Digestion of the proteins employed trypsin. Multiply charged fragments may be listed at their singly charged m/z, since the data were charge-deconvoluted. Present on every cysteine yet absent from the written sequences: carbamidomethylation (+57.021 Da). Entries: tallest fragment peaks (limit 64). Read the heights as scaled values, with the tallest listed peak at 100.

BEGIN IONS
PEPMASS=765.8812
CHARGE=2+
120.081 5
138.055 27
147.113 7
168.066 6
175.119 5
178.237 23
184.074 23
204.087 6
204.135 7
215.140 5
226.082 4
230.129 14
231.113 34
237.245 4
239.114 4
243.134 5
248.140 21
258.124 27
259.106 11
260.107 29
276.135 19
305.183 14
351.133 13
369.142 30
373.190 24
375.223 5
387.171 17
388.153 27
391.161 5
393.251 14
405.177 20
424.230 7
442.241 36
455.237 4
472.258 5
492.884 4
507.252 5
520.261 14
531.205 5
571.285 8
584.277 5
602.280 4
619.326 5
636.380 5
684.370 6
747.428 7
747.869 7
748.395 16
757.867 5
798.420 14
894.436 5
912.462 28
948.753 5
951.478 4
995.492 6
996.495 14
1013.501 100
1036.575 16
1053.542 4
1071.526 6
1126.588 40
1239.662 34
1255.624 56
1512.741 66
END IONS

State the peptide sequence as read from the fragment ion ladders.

The precursor sits at m/z 765.8812 with charge 2+, so the neutral mass is 1529.748 Da.

Here is the y series, read from the C-terminus and starting from water plus a proton (19.018):
y1 147.113: +128.095 = K
y2 204.135: +57.022 = G
y3 305.183: +101.048 = T
y4 442.241: +137.058 = H
y5 571.285: +129.044 = E
y6 684.370: +113.085 = L/I
y7 798.420: +114.050 = N
y8 912.462: +114.042 = N
y9 1013.501: +101.039 = T
y10 1126.588: +113.087 = L/I
y11 1255.624: +129.036 = E
Between the last y ion and the whole peptide (MH+): 275.13 = maybe F + Q, or K + M(+15.99); order not shown

Reading the b ions from the N-terminus, with a proton (1.007) as the start:
b2 276.135: +275.128 = maybe F + Q, or K + M(+15.99); order not shown
b3 405.177: +129.042 = E

Putting the steps together: [275.128]ELTNNLEHTGK. This is not a full sequence. L is written for L/I.

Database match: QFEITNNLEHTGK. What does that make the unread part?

Gap 275.128 -> QF (275.127)
The whole peptide comes to 1529.747 Da, against 1529.748 measured.

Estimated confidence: 99%
Annotation:
120.081  immonium F
147.113  y_1
204.135  y_2
215.140  int(IT)
239.114  int(HT)
243.134  int(EI)
248.140  a_2
258.124  b_2-H2O
259.106  b_2-NH3
276.135  b_2
305.183  y_3
387.171  b_3-H2O
388.153  b_3-NH3
405.177  b_3
424.230  y_4-H2O
442.241  y_4
507.252  y_9^2
571.285  y_5
602.280  b_5-NH3
684.370  y_6
798.420  y_7
912.462  y_8
995.492  y_9-H2O
1013.501  y_9
1126.588  y_10
1255.624  y_11